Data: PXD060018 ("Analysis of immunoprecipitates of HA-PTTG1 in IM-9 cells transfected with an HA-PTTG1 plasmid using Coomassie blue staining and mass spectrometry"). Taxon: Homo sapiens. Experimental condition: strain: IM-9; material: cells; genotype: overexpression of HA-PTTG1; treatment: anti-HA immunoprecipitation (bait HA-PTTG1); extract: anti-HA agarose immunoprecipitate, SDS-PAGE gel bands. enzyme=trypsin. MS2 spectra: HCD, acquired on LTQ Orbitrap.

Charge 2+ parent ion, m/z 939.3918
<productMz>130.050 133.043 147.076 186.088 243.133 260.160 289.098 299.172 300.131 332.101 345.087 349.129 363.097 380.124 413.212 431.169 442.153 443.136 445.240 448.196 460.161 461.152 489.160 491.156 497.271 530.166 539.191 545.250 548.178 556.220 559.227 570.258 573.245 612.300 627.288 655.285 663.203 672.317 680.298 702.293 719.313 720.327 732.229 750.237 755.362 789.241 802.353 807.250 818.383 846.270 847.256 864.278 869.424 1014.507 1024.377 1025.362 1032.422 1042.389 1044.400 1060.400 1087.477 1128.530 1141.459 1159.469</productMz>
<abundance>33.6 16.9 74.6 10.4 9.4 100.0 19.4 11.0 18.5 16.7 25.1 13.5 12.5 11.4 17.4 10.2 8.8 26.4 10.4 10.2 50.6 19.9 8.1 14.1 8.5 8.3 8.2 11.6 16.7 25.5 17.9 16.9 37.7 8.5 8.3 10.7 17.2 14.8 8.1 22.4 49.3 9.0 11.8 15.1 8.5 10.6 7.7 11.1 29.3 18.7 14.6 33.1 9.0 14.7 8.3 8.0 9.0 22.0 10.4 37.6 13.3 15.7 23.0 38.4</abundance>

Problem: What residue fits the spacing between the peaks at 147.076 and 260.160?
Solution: The gap comes to 113.084. The residue that fits is leucine or isoleucine (L/I), residue mass 113.084.

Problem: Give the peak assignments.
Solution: 147.076 y1 +Q; 260.160 y2 +L; 445.240 y4 +GQ; 719.313 y6 +C[Carbamidomethyl]N; 818.383 y7 +V; 1014.507 y9 +PV; 363.097 b3 +DSC[Carbamidomethyl]; 491.156 b4 +Q; 548.178 b5 +G; 663.203 b6 +D; 750.237 b7 +S; 807.250 b8 +G; 864.278 b9 +G; 1060.400 b11 +PV; 1159.469 b12 +V; 130.050 y1-NH3; 243.133 y2-NH3; 702.293 y6-NH3; 345.087 b3-H2O; 530.166 b5-H2O; 732.229 b7-H2O; 789.241 b8-H2O; 846.270 b9-H2O; 847.256 b9-NH3; 1042.389 b11-H2O; 1141.459 b12-H2O; 186.088 internal QG; 289.098 internal C[Carbamidomethyl]Q; 299.172 internal GQL; 300.131 internal NGQ; 332.101 internal C[Carbamidomethyl]NG; 413.212 internal NGQL; 431.169 internal VC[Carbamidomethyl]NG; 460.161 internal C[Carbamidomethyl]NGQ; 627.288 internal PVVC[Carbamidomethyl]NG; 133.043 Imm-C(cam)

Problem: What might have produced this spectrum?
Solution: DSC[Carbamidomethyl]QGDSGGPVVC[Carbamidomethyl]NGQLQ
Certainty: 99%